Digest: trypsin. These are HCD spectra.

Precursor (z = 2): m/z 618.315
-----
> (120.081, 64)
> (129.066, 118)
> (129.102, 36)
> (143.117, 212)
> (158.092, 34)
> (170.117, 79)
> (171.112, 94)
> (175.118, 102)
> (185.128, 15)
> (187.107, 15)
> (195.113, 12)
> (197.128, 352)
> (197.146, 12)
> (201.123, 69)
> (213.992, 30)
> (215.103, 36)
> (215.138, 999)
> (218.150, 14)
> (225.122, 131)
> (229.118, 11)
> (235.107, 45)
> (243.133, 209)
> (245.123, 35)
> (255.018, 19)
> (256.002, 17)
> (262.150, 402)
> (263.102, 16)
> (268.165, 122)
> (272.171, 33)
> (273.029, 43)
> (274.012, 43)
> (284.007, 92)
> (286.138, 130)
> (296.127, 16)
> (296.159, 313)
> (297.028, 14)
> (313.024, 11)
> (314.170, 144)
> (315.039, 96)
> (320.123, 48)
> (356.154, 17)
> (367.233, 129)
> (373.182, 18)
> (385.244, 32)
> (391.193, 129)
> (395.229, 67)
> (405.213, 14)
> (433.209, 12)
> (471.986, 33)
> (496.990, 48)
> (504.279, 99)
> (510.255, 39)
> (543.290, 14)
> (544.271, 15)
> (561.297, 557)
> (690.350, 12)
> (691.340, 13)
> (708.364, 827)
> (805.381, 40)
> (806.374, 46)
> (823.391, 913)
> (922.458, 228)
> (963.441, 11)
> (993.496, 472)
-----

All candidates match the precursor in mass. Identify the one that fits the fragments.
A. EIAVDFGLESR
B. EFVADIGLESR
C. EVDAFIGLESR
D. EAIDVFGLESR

A, which is EIAVDFGLESR. The number of matched b and y ions is 11 for A, 5 for B, 6 for C and 8 for D.

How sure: very high, 99%
Peaks accounted for: 120.081 is imm. F | 143.117 is int(AV-CO) | 158.092 is y1-NH3 | 171.112 is int(AV) | 175.118 is y1 | 185.128 is int(IA) | 187.107 is int(VD-CO) | 215.103 is int(VD) | 215.138 is a2 | 225.122 is b2-H2O | 235.107 is int(DF-CO) | 243.133 is b2 | 245.123 is y2-NH3 | 262.150 is y2 | 263.102 is int(DF) | 286.138 is int(AVD) | 296.159 is b3-H2O | 314.170 is b3 | 320.123 is int(DFG) | 373.182 is y3-H2O | 391.193 is y3 | 395.229 is b4-H2O | 433.209 is int(AVDF) | 504.279 is y4 | 510.255 is b5-H2O | 543.290 is y5-H2O | 544.271 is y5-NH3 | 561.297 is y5 | 690.350 is y6-H2O | 691.340 is y6-NH3 | 708.364 is y6 | 805.381 is y7-H2O | 823.391 is y7 | 922.458 is y8 | 993.496 is y9